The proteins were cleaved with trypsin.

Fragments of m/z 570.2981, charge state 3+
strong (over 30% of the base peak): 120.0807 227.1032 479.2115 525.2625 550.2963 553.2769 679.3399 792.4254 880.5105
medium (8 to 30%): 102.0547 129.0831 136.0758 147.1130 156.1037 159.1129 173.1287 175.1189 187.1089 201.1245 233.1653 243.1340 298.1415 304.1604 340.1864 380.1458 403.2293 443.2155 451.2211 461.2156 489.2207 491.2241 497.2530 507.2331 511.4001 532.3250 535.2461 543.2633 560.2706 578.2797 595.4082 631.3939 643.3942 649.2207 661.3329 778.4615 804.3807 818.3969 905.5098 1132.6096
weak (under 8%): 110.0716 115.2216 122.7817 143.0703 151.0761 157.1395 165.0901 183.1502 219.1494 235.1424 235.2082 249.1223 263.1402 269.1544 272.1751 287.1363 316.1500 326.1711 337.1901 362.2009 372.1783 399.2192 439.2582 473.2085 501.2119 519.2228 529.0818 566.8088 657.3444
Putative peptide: VSEYVPEIIEFVER (0.99)
Modified residues: none
Molecular formula: C79H121N17O25
Calculated mass: 1707.8720 Da
Precursor error: +0.3 ppm
Matched intensity: 46%
Bond coverage: 11 of 13
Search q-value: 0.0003
Neutral mass: 1707.872 Da
Peak identities: 175.1189: y1, 304.1604: y2, 403.2293: y3, 550.2963: y4, 679.3399: y5, 792.4254: y6, 905.5098: y7, 187.1089: b2, 316.1500: b3, 479.2115: b4, 578.2797: b5, 804.3807: b7, 287.1363: y2-17, 661.3329: y5-18, 298.1415: b3-18, 560.2706: b5-18, 159.1129: a2, 451.2211: a4, 326.1711: int(VPE), 340.1864: int(PEI), 380.1458: int(SEY), 102.0547: immonium E, 120.0807: immonium F, 136.0758: immonium Y